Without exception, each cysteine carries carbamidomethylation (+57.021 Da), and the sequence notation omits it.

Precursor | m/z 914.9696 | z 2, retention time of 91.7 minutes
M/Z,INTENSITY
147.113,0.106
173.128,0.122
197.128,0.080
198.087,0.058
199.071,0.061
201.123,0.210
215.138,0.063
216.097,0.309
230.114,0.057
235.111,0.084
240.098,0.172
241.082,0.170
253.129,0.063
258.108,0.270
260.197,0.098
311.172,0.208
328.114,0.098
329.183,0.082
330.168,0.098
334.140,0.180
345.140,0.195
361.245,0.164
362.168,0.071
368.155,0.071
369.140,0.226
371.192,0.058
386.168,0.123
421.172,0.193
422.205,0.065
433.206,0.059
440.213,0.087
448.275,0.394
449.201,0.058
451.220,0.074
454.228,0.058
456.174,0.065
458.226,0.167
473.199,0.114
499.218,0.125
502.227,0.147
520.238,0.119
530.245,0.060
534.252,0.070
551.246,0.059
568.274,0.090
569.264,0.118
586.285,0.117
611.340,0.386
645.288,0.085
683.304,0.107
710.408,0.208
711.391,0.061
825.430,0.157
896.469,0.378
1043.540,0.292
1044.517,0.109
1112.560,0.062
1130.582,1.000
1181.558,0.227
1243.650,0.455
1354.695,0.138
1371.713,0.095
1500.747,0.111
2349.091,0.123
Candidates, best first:
#1 ISQEQLSFADVYSTIK 99%
Bond coverage: 14 of 15
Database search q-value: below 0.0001
Residues the ladder does not order: I1-S2
Fragment annotation: 1130.582 -> y10 | 1243.650 -> y11 | 448.275 -> y4 | 611.340 -> y5 | 896.469 -> y8 | 216.097 -> int. SQ | 1043.540 -> y9 | 258.108 -> int. QE | 201.123 -> b2 | 311.172 -> b3-H2O | 710.408 -> y6 | 345.140 -> int. SQE | 421.172 -> int. SFAD | 334.140 -> int. FAD | 240.098 -> int. QE-H2O | 458.226 -> b4 | 361.245 -> y3 | 825.430 -> y7 | 1354.695 -> y12-NH3 | 386.168 -> int. QEQ | 173.128 -> a2 | 569.264 -> b5-NH3 | 586.285 -> b5 | 473.199 -> int. SQEQ | 1500.747 -> y13 | 147.113 -> y1 | 260.197 -> y2 | 1371.713 -> y12 | 568.274 -> b5-H2O | 440.213 -> b4-H2O | 329.183 -> b3 | 197.128 -> int. TI-H2O | 451.220 -> int. VYST | 368.155 -> int. QEQ-H2O | 215.138 -> int. TI | 1112.560 -> y10-H2O | 433.206 -> int. FADV | 449.201 -> int. ADVY | 371.192 -> int. EQL | 198.087 -> int. SQ-H2O | 230.114 -> int. QE-CO

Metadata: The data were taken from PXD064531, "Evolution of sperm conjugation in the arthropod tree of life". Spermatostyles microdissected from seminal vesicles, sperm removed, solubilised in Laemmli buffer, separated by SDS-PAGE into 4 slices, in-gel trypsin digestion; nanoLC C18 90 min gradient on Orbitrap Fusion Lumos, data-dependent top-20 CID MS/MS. Recorded for this sample: organism: Cuerna striata; material: spermatostyles (pooled from several males); extract: SDS-PAGE gel slice, in-gel tryptic digest; fraction: gel slice 2. Digestion was done with trypsin. The instrument was Orbitrap Fusion Lumos.